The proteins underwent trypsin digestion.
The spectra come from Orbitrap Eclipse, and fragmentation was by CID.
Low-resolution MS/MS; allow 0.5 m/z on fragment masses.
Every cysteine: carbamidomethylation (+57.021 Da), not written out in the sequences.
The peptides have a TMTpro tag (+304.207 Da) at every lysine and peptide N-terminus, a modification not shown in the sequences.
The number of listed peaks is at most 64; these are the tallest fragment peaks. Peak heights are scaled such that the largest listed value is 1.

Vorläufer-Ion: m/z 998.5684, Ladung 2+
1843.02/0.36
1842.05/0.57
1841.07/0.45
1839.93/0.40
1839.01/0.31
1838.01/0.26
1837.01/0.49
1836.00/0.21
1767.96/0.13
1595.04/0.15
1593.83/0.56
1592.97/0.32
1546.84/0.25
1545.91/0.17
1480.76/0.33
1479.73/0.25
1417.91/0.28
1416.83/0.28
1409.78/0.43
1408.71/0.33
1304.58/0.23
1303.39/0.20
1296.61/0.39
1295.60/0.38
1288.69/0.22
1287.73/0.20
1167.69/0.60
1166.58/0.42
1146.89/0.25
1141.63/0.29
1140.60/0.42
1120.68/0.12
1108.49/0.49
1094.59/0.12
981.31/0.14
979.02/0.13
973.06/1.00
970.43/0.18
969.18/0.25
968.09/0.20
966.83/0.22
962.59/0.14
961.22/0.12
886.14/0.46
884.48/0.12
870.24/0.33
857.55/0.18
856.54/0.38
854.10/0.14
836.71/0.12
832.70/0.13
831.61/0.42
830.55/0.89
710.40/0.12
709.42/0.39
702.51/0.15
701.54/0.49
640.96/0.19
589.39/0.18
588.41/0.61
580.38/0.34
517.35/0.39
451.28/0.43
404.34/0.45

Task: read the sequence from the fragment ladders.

The uncharged mass of the precursor at m/z 998.5684 (2+) is 1995.122 Da.

For the y series, read from the C-terminus and start from water plus a proton (19.018):
y1 451.28: +432.26 = K(+304.21)
y2 580.38: +129.10 = E
y3 709.42: +129.04 = E
y4 856.54: +147.12 = F
y6 1166.58: +310.04 = a mass that would fit F + Y, or M(+15.99) + Y
y7 1295.60: +129.02 = E
y8 1408.71: +113.11 = L/I
y9 1479.73: +71.02 = A
y10 1592.97: +113.24 = L/I
The gap from the last y ion to the whole peptide (MH+) is 403.16, which corresponds to V with the terminal +304.21

b series | from N-terminus | start H+ (1.007):
b1 404.34: +403.33 = V with the terminal +304.21
b2 517.35: +113.01 = L/I
b3 588.41: +71.06 = A
b4 701.54: +113.13 = L/I
b5 830.55: +129.01 = E
b7 1140.60: +310.05 = a mass that would fit F + Y, or M(+15.99) + Y
b8 1287.73: +147.13 = F
b9 1416.83: +129.10 = E
b10 1545.91: +129.08 = E
MH+ - H2O - last b ion: 432.21 = K(+304.21)

Sequence with mass gaps: VLALE(310.05 Da)FEEK. Leu and Ile weigh the same, so both are written L.

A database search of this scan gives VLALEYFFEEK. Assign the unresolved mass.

Gap 310.05 -> YF (310.132)
Its calculated mass is 1995.121 Da, and the precursor gives 1995.122.

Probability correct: 0.99
Labelled peaks: 404.34 = b1 | 451.28 = y1 | 517.35 = b2 | 580.38 = y2 | 588.41 = b3 | 589.39 = b3 isotope | 701.54 = b4 | 702.51 = b4 isotope | 709.42 = y3 | 710.40 = y3 isotope | 830.55 = b5 | 831.61 = b5 isotope | 856.54 = y4 | 857.55 = y4 isotope | 1140.60 = b7 | 1141.63 = b7 isotope | 1166.58 = y6 | 1287.73 = b8 | 1295.60 = y7 | 1408.71 = y8 | 1416.83 = b9 | 1417.91 = b9 isotope | 1479.73 = y9 | 1545.91 = b10 | 1592.97 = y10